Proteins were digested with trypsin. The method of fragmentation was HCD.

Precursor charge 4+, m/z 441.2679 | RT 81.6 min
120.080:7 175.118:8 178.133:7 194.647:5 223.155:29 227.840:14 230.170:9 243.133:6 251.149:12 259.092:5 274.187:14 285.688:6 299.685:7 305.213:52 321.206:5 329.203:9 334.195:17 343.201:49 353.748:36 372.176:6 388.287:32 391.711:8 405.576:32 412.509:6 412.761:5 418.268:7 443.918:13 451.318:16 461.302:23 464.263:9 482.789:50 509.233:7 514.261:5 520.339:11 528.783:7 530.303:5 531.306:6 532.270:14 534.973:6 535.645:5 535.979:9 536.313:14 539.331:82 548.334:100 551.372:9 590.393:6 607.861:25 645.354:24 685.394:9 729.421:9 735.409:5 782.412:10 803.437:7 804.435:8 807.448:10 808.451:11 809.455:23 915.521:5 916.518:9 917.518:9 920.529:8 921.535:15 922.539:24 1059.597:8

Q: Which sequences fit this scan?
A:
  DK(+304.21)HIEEVRK(+304.21) (confidence 99%)

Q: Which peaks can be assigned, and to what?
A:
ion	m/z
int HI-CO	223.155
int IE	243.133
int HI	251.149
int EE	259.092
intact tag	305.213
b3-H2O++	334.195
b3++	343.201
y3++	353.748
int IEE	372.176
y7+++	405.576
y8++++	412.509
y8++++ isotope	412.761
y4++	418.268
y1	451.318
b5++	464.263
y5++	482.789
int HIEE	509.233
int EEVR	514.261
a2	520.339
b6++	528.783
b2-NH3	531.306
y6++	539.331
b2	548.334
y2-NH3	590.393
y7++	607.861
b3	685.394